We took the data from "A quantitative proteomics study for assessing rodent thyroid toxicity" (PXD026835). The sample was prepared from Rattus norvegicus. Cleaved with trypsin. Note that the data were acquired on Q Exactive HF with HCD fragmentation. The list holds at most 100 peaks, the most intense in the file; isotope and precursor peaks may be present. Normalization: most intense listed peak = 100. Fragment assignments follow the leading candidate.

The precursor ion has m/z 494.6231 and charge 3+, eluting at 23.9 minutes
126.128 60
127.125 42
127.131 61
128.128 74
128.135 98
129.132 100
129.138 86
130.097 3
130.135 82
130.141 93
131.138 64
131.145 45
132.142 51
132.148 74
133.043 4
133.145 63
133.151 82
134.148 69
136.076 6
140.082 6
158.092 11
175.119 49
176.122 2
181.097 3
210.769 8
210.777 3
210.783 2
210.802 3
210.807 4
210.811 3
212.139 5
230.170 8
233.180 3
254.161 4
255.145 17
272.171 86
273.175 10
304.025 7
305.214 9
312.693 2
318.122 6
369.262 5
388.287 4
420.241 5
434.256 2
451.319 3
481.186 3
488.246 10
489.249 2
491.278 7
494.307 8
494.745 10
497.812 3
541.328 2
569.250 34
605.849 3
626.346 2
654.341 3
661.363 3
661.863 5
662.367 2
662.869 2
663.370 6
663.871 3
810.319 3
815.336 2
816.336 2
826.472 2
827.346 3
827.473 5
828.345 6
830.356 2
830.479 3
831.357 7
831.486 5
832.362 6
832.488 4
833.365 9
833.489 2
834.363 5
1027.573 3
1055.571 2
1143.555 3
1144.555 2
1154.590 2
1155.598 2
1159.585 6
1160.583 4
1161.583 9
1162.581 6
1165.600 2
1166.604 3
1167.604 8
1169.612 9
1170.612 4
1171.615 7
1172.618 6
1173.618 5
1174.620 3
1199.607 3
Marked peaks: 129.13 = reporter ion, 128.14 = reporter ion, 130.14 = reporter ion, 272.17 = y2, 129.14 = reporter ion, 130.14 = reporter ion, 133.15 = reporter ion, 128.13 = reporter ion, 132.15 = reporter ion, 134.15 = reporter ion, 131.14 = reporter ion, 133.15 = reporter ion, 127.13 = reporter ion, 126.13 = reporter ion, 132.14 = reporter ion, 175.12 = y1, 131.15 = reporter ion, 127.13 = reporter ion, 255.15 = y2-NH3, 158.09 = y1-NH3, 488.25 = y4, 273.18 = y2 isotope, 305.21 = tag ion, 369.26 = b1²⁺, 254.16 = y2-H2O, 605.85 = b5²⁺, 497.81 = b3²⁺, 176.12 = y1 isotope, 489.25 = y4 isotope, 541.33 = b4²⁺
Putative IDs:
- (+304.21)-K(+304.21)QESEPR (confident, 99%)
Chemical formula: C51[13C]14H110N14[15N]4O20 | Precursor mass error: -1.4 ppm | Cleavages seen: 5 of 6 | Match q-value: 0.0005 | Protein: Etoposide-induced protein 2.4 homolog (Ei24, Q4KM77) | Location: 60-66 | Measured neutral mass: 1480.847 Da